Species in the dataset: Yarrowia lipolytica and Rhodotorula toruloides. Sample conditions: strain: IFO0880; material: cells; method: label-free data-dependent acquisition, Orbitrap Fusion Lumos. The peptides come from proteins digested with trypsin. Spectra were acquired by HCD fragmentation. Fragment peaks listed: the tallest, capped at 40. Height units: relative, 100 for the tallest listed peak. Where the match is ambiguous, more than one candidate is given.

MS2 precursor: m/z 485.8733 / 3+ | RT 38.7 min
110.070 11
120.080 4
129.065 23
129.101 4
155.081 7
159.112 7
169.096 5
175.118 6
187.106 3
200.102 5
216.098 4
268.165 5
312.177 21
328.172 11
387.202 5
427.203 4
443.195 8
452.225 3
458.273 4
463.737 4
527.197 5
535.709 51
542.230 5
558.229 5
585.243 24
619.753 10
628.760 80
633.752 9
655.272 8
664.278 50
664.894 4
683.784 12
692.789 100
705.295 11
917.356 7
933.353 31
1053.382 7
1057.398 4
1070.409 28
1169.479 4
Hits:
1) AGASVHC[Nethylmaleimide]FDDH[Oxidation]R 0.55
Measured neutral mass: 1454.598 Da
Fragment ions: {"110.070": "immonium H", "120.080": "immonium F", "129.065": "b2", "159.112": "int(SV-CO)", "169.096": "int(SV-H2O)", "175.118": "y1", "187.106": "int(SV)", "200.102": "b3", "216.098": "int(GAS)", "328.172": "y2", "527.197": "y7-NH3++", "535.709": "y7++", "558.229": "y4", "585.243": "y8++", "619.753": "y9-H2O++", "628.760": "y9++", "655.272": "y10-H2O++", "664.278": "y10++", "683.784": "y11-H2O++", "692.789": "y11++", "705.295": "y5", "933.353": "y6", "1053.382": "y7-NH3", "1070.409": "y7", "1169.479": "y8"}